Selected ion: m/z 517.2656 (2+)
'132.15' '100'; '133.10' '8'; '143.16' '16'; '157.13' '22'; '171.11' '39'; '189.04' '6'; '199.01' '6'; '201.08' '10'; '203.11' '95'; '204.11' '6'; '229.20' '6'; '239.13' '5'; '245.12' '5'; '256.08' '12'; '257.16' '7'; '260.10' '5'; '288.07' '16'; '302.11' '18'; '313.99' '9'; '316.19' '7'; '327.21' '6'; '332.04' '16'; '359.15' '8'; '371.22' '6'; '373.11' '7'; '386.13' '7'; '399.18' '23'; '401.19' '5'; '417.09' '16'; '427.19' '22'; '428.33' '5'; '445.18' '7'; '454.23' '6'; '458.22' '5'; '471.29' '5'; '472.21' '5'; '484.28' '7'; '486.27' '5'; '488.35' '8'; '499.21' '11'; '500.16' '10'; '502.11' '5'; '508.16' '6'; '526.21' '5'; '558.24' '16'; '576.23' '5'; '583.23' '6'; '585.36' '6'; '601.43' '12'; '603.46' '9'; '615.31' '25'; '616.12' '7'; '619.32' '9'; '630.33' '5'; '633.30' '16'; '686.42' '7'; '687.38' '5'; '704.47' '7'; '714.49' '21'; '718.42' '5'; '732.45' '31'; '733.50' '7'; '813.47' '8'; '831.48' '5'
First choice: ESDIMGVVAL
Confidence: very high, 99%
Formula: C44H76N10O16S
Precursor error: +0.5 ppm
Explained intensity: 53%
Backbone bonds with an ion: 7 of 9
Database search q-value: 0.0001
Identified fragments:
132.15	y1+
189.04	a2+
199.01	b2-H2O+
203.11	y2+
302.11	y3+
313.99	b3-H2O+
332.04	b3+
401.19	y4+
417.09	a4+
427.19	b4-H2O+
428.33	b4-H2O+ iso1
445.18	b4+
458.22	y5+
558.24	b5-H2O+
576.23	b5+
615.31	b6-H2O+
616.12	b6-H2O+ iso1
633.30	b6+
732.45	b7+
733.50	b7+ iso1
813.47	b8-H2O+
831.48	b8+

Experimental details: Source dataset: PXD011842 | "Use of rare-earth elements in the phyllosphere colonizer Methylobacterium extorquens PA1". Sample: Methylorubrum extorquens PA1. Enzyme: trypsin. The mass spectrometer used was Orbitrap Fusion, with HCD as the fragmentation method. Fragment m/z values are accurate only to about 0.5.